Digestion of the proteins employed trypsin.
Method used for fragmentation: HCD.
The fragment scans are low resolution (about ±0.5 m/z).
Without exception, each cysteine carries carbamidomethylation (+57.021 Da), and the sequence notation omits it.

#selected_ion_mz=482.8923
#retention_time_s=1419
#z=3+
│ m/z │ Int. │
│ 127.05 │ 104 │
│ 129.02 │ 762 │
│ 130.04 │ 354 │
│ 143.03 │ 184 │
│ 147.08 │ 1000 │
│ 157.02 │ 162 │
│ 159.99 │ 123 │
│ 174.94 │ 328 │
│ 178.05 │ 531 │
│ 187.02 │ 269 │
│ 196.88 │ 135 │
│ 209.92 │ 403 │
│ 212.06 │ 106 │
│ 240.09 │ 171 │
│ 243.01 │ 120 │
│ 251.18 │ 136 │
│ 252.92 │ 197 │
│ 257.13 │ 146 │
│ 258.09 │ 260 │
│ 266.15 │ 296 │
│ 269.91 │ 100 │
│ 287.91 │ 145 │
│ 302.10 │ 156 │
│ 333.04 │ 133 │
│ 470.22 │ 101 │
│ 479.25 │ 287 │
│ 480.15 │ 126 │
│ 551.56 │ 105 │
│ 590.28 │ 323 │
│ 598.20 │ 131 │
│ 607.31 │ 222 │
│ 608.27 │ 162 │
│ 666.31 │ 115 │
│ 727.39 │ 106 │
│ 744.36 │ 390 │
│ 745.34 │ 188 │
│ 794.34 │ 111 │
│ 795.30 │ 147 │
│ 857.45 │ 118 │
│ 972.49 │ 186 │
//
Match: SSGGGEDIHQGFQK
Probability correct: 99%
PTMs: none | Elemental formula: C60H91N19O23 | Monoisotopic mass: 1445.6535 Da | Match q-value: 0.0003 | Neutral mass: 1445.655 Da
Ion assignments: y1 at 147.08, y1-18 at 129.02, y6 at 744.36, b2 at 174.94, b7 at 590.28, y4 at 479.25, y2-17 at 258.09, y5 at 607.31, y6 iso1 at 745.34, y8 at 972.49, y4^2 at 240.09, b2-18 at 157.02, y2-18 at 257.13, y4 iso1 at 480.15, y7 at 857.45, y6-17 at 727.39, y9^2 at 551.56